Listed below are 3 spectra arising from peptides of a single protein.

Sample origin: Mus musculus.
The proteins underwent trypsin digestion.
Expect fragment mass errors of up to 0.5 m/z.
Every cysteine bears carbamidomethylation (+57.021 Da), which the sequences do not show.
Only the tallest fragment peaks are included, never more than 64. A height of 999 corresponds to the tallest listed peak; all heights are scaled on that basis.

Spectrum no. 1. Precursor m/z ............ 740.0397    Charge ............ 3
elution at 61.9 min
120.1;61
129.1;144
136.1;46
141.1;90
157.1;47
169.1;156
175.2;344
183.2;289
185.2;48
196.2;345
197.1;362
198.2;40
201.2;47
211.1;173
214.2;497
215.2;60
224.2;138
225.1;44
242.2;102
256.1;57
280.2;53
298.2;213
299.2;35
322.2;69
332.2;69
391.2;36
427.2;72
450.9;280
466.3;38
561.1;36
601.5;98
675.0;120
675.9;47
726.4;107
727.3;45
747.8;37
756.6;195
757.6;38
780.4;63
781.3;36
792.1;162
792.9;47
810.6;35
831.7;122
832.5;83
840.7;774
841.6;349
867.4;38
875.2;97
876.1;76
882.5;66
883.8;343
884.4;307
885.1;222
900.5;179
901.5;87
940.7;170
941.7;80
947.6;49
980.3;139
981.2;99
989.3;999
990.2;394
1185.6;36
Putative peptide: QLPLSPAYFGEDGIFRHDR
How sure: 0.99
Close rivals: none in contention
Interpreted peaks:
y1	175.2
y3	427.2
y7	900.5
y7^2	450.9
y10^2	601.5
y11^2	675.0
y12^2	756.6
y13^2	792.1
y14^2	840.7
y15^2	883.8
y16^2	940.7
y17^2	989.3
b2	242.2
y1-H2O	157.1
y7-H2O	882.5
y14-H2O^2	831.7
y15-H2O^2	875.2
b2-H2O	224.2
b3-NH3	322.2
b11-H2O	1185.6
a2 or y3^2	214.2
imm. F	120.1
imm. Y	136.1
y7 isotope	901.5

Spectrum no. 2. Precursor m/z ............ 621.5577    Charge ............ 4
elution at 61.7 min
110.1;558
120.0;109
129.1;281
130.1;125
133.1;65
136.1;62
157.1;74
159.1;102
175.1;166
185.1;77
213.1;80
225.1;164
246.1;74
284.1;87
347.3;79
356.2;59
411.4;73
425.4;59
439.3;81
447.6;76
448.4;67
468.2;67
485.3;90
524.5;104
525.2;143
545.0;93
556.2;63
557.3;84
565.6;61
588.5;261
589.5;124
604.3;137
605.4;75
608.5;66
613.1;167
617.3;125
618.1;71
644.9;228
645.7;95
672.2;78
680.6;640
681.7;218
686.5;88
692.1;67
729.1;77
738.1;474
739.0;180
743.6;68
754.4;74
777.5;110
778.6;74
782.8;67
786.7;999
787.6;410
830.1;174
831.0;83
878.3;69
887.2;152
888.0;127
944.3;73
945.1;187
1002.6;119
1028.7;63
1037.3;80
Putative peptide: HSWGKDNSPDALSSWEELLRR
How sure: 0.99
Close rivals: none in contention
Interpreted peaks:
y1	175.1
y4	557.3
y5	686.5
y8^2	545.0
y9^2	588.5
y10^2	644.9
y11^2	680.6
y12^2	738.1
y13^2	786.7
y14^2	830.1
y15^2	887.2
y16^2	944.3
y18^2	1037.3
b2	225.1
b3	411.4
b4	468.2
b6^2	356.2
y1-H2O	157.1
precursor-H2O^4	617.3
imm. H	110.1
imm. W	159.1

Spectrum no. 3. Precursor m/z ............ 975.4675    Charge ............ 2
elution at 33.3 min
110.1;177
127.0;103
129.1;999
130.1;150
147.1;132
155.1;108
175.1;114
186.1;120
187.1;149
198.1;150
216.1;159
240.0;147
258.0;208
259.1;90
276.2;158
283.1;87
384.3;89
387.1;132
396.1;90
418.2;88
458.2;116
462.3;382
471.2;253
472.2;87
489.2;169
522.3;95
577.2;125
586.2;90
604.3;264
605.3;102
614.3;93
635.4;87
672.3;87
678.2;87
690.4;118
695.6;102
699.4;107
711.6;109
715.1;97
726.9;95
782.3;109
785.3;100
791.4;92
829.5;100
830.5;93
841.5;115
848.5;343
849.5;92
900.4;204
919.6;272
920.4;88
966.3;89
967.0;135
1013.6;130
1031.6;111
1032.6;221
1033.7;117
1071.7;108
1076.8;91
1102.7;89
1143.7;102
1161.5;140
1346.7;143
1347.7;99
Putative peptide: DSSKADGKELAGTLDGEEK
How sure: 0.99
Close rivals: none in contention
Interpreted peaks:
y1	147.1
y2	276.2
y4	462.3
y5	577.2
y6	690.4
y7	791.4
y8	848.5
y9	919.6
y10	1032.6
y11	1161.5
y13	1346.7
b4	418.2
b5	489.2
b6	604.3
b10	1031.6
b11	1102.7
y1-H2O	129.1
y6-H2O	672.3
b5-H2O	471.2
b6-H2O	586.2
b9-H2O	900.4
a2	175.1
precursor-H2O^2	966.3
b6 isotope	605.3
y8 isotope	849.5
y9 isotope	920.4
y10 isotope	1033.7
y13 isotope	1347.7

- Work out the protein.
  Pre-B-cell leukemia transcription factor-interacting protein 1 (Pbxip1, Q3TVI8).

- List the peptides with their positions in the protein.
  DSSKADGKELAGTLDGEEK (43-61), HSWGKDNSPDALSSWEELLRR (556-576), QLPLSPAYFGEDGIFRHDR (631-649).

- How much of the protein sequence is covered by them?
  The protein has 727 residues and they cover 59 of them (8%).